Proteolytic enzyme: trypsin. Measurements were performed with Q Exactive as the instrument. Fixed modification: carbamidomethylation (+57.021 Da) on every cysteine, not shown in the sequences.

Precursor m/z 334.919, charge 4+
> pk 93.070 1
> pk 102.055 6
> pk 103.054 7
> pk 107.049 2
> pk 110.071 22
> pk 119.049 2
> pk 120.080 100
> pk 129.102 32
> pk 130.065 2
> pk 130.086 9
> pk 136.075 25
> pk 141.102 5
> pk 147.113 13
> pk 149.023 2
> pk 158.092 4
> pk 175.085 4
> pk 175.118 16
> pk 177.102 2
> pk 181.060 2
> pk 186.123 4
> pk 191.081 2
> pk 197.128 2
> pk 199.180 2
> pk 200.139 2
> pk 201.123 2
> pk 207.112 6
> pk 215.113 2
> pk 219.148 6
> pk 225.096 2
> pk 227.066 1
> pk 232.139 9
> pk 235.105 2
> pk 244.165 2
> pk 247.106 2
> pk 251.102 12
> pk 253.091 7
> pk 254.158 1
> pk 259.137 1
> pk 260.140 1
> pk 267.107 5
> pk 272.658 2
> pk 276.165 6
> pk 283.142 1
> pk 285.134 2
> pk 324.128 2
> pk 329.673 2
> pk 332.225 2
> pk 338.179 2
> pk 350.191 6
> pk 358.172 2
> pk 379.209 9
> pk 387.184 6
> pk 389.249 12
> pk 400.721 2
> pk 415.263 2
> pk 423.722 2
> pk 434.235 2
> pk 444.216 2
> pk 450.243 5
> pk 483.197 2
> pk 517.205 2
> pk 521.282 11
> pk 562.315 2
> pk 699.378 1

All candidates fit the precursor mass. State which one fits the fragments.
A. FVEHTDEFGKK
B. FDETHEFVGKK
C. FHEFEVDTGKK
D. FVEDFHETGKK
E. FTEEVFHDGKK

D, FVEDFHETGKK. Matches (b and y ions) = 2 for A, 2 for B, 3 for C, 6 for D and 2 for E.

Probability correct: 0.99
Ion assignments: imm E 102.055, imm H 110.071, imm F 120.080, y1-H2O 129.102, y1-NH3 130.086, y1 147.113, internal-GK 186.123, a2 219.148, internal-HE 267.107, y5-H2O(2+) 272.658, internal-FH 285.134, y3 332.225, y6(2+) 350.191, b3-H2O 358.172, y4-H2O 415.263, y7(2+) 423.722, y5 562.315, y6 699.378